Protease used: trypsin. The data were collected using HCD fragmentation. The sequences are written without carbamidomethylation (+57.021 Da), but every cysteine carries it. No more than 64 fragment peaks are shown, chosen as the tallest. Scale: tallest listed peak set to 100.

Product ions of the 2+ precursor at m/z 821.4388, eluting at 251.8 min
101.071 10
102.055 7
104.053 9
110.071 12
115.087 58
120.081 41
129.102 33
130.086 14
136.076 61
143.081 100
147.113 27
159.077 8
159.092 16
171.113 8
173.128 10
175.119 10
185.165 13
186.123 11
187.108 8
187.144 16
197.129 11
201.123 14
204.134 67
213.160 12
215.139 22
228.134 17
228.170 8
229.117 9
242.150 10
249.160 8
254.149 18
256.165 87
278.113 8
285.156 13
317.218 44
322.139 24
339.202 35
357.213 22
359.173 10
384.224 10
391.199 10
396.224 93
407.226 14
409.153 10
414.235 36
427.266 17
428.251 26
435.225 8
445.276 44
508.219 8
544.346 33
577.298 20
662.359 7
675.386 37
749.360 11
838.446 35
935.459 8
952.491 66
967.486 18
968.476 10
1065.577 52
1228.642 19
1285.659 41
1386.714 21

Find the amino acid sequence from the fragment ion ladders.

Precursor m/z 821.4388, charge 2+, neutral mass 1640.863 Da.

Beginning at water plus a proton (19.018), read the y ions from the C-terminus:
y1 147.113: +128.095 = K
y2 204.134: +57.021 = G
y3 317.218: +113.084 = L/I
y4 445.276: +128.058 = Q
y5 544.346: +99.070 = V
y6 675.386: +131.040 = M
y7 838.446: +163.060 = Y
y8 952.491: +114.045 = N
y9 1065.577: +113.086 = L/I
y10 1228.642: +163.065 = Y
y11 1285.659: +57.017 = G
y12 1386.714: +101.055 = T
Last y -> MH+ (whole peptide): 255.16 = a mass that would fit R + V

b series, read from the N-terminus, starting from a proton (1.007):
b? 143.081: +142.074 = a gap consistent with A + A
b? 256.165: +113.084 = L/I
b? 357.213: +101.048 = T
b? 414.235: +57.022 = G
b? 577.298: +163.063 = Y
b? 967.486: +390.188 = a stretch of undetermined residues

What the steps support is {142.074}LTGYLNYMVQLGK; they leave the rest open. Mass does not tell L from I, so L stands for either.

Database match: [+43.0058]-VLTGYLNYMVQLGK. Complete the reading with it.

142.074 Da is [+43.0058]-V, whose residues add up to 142.074.
Peptide mass: 1640.860 Da (calculated).

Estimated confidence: near certain
Peak identities:
| m/z | ion |
|---|---|
| 101.07 | immonium Q |
| 104.05 | immonium M |
| 115.09 | a1 |
| 129.10 | y1-H2O |
| 130.09 | y1-NH3 |
| 136.08 | immonium Y |
| 143.08 | b1 |
| 147.11 | y1 |
| 159.08 | int TG |
| 171.11 | int LG |
| 186.12 | y2-H2O |
| 187.11 | y2-NH3 |
| 187.14 | int LT-CO |
| 197.13 | int LT-H2O |
| 204.13 | y2 |
| 215.14 | int LT |
| 228.13 | int LN |
| 228.17 | a2 |
| 242.15 | int QL |
| 256.17 | b2 |
| 278.11 | int NY |
| 317.22 | y3 |
| 322.14 | int TGY |
| 339.20 | b3-H2O |
| 357.21 | b3 |
| 359.17 | int MVQ |
| 391.20 | int YLN |
| 396.22 | b4-H2O |
| 409.15 | int NYM |
| 414.24 | b4 |
| 427.27 | y4-H2O |
| 428.25 | y4-NH3 |
| 435.23 | int LTGY |
| 445.28 | y4 |
| 508.22 | int NYMV |
| 544.35 | y5 |
| 577.30 | b5 |
| 675.39 | y6 |
| 838.45 | y7 |
| 935.46 | y8-NH3 |
| 952.49 | y8 |
| 967.49 | b8 |
| 1065.58 | y9 |
| 1228.64 | y10 |
| 1285.66 | y11 |
| 1386.71 | y12 |